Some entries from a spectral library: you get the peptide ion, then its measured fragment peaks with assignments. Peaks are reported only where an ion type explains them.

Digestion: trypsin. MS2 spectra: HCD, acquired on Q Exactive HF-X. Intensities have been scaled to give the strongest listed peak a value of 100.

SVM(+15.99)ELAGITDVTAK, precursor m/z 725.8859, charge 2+
1264.652[6] y12
1117.623[26] y11
1099.605[4] y11-H2O
988.579[34] y10
875.494[100] y9
804.456[89] y8
747.434[13] y7
704.338[4] b7
693.887[5] prec-CH4SO 2+
686.323[4] b7-H2O
647.317[5] b6
640.337[4] b7-CH4SO
634.349[33] y6
633.338[7] y12 2+ M+1
632.838[6] y12 2+
629.304[6] b6-H2O
600.835[8] y12-CH4SO 2+
583.317[5] b6-CH4SO
576.274[12] b5
558.263[10] b5-H2O
548.281[11] a5
533.300[10] y5
512.279[6] b5-CH4SO
463.191[43] b4
461.212[9] internal M(+15.99)ELA
445.179[9] b4-H2O
435.199[4] a4
418.272[13] y4
399.193[8] b4-CH4SO
390.174[40] internal M(+15.99)EL
387.189[4] internal GITD
376.157[4] internal VM(+15.99)E
372.163[5] internal M(+15.99)EL-H2O
334.147[34] b3
319.202[26] y3
316.139[4] b3-H2O
277.089[60] internal M(+15.99)E
270.148[4] b3-CH4SO
259.078[10] internal M(+15.99)E-H2O
249.094[8] internal M(+15.99)E-CO
247.114[3] internal VM(+15.99)
218.153[8] y2
217.084[11] internal TD
215.142[4] internal IT
201.125[6] y2-NH3
197.130[3] internal IT-H2O
187.110[22] b2
171.115[3] internal GI
169.099[3] b2-H2O
159.115[29] a2
147.115[14] y1
130.088[5] y1-NH3
129.104[11] y1-H2O
Conf.: high, 99%

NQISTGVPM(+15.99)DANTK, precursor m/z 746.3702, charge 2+
1249.627[12] y12
1136.538[29] y11
1118.518[3] y11-H2O
1072.539[12] y11-CH4SO
1049.503[8] y10
985.508[3] y10-CH4SO
948.458[12] y9
891.441[3] y8
884.456[5] y9-CH4SO
827.436[2] y8-CH4SO
792.366[62] y7
775.338[4] y7-NH3
774.358[3] y7-H2O
728.367[26] y7-CH4SO
700.369[4] b7
695.311[1] y6
683.344[3] b7-NH3
682.361[2] b7-H2O
672.371[2] a7
646.255[2] internal PM(+15.99)DANT
601.302[4] b6
584.274[2] b6-NH3
583.290[3] b6-H2O
548.269[5] y5
545.208[3] internal PM(+15.99)DAN
530.261[2] y5-H2O
526.267[2] b5-H2O
443.230[5] b4
433.247[7] y4
426.205[2] b4-NH3
425.218[2] b4-H2O
396.685[2] y7 2+
362.208[4] y3
360.126[2] internal PM(+15.99)D
356.197[32] b3
345.181[3] y3-NH3
339.171[6] b3-NH3
338.186[2] b3-H2O
328.202[2] a3
248.164[3] y2
243.112[100] b2
242.153[1] internal QI
226.085[22] b2-NH3
225.102[3] b2-H2O
215.117[4] a2
214.158[1] internal QI-CO
201.126[1] internal IS
147.115[2] y1
129.104[2] y1-H2O
Conf.: high, 99%

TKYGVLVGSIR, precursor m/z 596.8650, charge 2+
963.575[100] y9
800.509[50] y8
743.491[7] y7
644.418[29] y6
549.311[4] b5
546.340[8] y10 2+
531.333[15] y5
432.264[13] y4
393.219[18] b3
320.165[10] internal YGV
258.148[9] internal GSI
257.165[5] y5-H2O 2+
230.153[39] b2
213.126[3] b2-NH3
212.142[12] b2-H2O
175.121[10] y1
136.077[9] Imm-Y
Conf.: high, 99%